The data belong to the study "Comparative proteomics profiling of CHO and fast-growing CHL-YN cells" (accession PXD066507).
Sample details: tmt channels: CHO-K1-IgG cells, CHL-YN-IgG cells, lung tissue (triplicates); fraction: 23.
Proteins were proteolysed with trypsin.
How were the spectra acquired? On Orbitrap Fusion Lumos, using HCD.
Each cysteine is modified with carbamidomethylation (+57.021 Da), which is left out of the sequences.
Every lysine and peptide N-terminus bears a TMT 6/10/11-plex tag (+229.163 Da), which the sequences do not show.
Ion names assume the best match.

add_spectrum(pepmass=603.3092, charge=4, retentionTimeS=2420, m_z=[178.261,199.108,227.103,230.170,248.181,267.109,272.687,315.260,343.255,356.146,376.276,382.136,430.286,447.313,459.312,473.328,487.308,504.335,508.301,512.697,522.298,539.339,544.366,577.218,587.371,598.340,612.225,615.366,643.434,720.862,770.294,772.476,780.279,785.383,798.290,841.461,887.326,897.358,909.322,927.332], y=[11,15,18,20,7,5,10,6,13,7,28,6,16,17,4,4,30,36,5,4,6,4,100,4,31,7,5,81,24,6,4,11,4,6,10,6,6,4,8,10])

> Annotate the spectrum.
[(376.276, "y(1)"), (447.313, "y(2)"), (544.366, "y(3)"), (272.687, "y(3)^2"), (643.434, "y(4)"), (772.476, "y(5)"), (720.862, "y(11)^2"), (785.383, "y(12)^2"), (343.255, "b(1)"), (430.286, "b(2)"), (487.308, "b(3)"), (615.366, "b(4)"), (841.461, "b(6)"), (598.340, "b(4)-17"), (315.260, "a(1)"), (459.312, "a(3)"), (587.371, "a(4)"), (199.108, "int PE-28"), (227.103, "int PE"), (267.109, "int HE"), (356.146, "int PEE"), (382.136, "int EDH"), (230.170, "intact tag")]

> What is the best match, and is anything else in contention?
{"LSGQPEEGETEDHEVPAK": 0.99}